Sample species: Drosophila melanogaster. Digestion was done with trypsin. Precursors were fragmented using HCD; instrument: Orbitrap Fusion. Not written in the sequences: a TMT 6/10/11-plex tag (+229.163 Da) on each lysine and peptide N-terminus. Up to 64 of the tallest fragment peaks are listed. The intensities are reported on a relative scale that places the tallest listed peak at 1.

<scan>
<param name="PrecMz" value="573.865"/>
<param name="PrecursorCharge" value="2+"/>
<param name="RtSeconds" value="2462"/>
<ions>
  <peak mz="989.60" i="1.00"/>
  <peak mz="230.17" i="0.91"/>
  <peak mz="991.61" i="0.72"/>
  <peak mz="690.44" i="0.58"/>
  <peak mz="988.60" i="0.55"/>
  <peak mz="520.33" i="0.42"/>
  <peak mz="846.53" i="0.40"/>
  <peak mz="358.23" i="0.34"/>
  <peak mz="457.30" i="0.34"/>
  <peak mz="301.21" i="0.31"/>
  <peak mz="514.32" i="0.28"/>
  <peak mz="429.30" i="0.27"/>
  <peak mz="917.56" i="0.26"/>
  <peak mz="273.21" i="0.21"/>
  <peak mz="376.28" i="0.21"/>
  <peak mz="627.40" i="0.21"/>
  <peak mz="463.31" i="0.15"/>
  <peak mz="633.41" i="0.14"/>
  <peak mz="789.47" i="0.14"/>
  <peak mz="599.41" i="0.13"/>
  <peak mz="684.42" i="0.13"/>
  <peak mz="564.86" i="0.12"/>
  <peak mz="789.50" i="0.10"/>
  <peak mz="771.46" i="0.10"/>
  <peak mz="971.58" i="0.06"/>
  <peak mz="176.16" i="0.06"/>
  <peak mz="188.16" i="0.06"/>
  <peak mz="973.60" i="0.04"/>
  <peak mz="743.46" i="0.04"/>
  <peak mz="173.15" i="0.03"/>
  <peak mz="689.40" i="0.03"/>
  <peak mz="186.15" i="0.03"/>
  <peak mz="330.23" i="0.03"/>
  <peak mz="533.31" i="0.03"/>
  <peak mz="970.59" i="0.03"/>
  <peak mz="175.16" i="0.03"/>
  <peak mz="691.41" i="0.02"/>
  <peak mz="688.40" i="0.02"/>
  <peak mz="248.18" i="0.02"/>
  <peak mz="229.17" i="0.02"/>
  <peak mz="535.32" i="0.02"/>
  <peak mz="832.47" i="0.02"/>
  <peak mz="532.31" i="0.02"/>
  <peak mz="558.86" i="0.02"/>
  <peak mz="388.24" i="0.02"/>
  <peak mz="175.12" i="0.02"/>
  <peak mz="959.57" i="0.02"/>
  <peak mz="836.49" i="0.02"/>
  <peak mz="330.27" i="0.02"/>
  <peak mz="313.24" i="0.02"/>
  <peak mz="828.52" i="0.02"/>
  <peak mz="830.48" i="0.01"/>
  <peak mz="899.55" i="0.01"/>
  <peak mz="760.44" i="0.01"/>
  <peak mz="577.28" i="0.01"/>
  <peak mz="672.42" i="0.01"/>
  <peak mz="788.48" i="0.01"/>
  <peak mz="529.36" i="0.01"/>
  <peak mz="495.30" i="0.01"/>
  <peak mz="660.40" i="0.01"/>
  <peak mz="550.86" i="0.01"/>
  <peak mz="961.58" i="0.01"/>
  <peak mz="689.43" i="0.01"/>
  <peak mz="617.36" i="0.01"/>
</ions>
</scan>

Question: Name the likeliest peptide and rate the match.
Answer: AGVGLGSK
Posterior probability: 99%

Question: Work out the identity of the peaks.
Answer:
  376.28 y1 +K
  463.31 y2 +S
  520.33 y3 +G
  633.41 y4 +L
  690.44 y5 +G
  789.50 y6 +V
  846.53 y7 +G
  301.21 b1 +A
  358.23 b2 +G
  457.30 b3 +V
  514.32 b4 +G
  627.40 b5 +L
  684.42 b6 +G
  771.46 b7 +S
  672.42 y5-H2O
  828.52 y7-H2O
  273.21 a1
  330.23 a2
  429.30 a3
  599.41 a5
  743.46 a7
  564.86 precursor-H2O^2
  230.17 intact tag

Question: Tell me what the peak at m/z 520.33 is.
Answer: Ion y3 is the peak at m/z 520.33: the last 3 residues (GSK), charge 1+.

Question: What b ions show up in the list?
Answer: b1, b2, b3, b4, b5, b6 and b7.

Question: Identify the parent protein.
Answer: Sorbitol dehydrogenase (Sord2, O96299), residues 164 to 171.